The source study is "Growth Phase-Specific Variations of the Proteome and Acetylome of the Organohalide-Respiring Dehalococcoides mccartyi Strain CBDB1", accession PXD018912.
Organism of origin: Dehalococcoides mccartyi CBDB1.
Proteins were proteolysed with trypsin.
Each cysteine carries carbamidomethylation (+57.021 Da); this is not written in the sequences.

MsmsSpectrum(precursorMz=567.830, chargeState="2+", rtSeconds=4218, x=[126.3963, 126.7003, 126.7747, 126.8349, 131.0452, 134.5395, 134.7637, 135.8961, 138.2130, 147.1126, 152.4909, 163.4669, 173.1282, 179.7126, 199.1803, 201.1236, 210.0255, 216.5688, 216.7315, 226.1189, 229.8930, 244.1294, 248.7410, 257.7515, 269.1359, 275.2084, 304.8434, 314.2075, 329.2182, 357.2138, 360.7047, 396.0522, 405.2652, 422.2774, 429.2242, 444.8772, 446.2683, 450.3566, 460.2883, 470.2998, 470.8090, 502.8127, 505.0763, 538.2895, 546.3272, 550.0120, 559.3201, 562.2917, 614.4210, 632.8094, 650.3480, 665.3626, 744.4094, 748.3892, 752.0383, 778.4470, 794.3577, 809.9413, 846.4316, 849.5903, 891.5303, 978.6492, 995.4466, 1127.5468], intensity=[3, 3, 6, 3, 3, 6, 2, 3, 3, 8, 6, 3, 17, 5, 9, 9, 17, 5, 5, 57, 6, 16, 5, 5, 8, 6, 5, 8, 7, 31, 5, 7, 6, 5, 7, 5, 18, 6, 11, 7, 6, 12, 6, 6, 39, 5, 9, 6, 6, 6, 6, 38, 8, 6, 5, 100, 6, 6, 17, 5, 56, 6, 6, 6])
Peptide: [+43.0058]-SLIINEFKK
Confidence: 0.90
Mods: carbamylation on the N-terminus
Molecular formula: C52H87N13O15
Calculated mass: 1133.6445 Da
Explained intensity: 52%
Backbone bonds with an ion: 7 of 8
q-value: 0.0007
Fragment ions: 131.0452 is b1 | 147.1126 is y1 | 226.1189 is b2-H2O | 244.1294 is b2 | 275.2084 is y2 | 329.2182 is a3 | 357.2138 is b3 | 422.2774 is y3 | 446.2683 is y7++ | 470.2998 is b4 | 502.8127 is y8++ | 559.3201 is precursor-NH3++ | 665.3626 is y5 | 778.4470 is y6 | 891.5303 is y7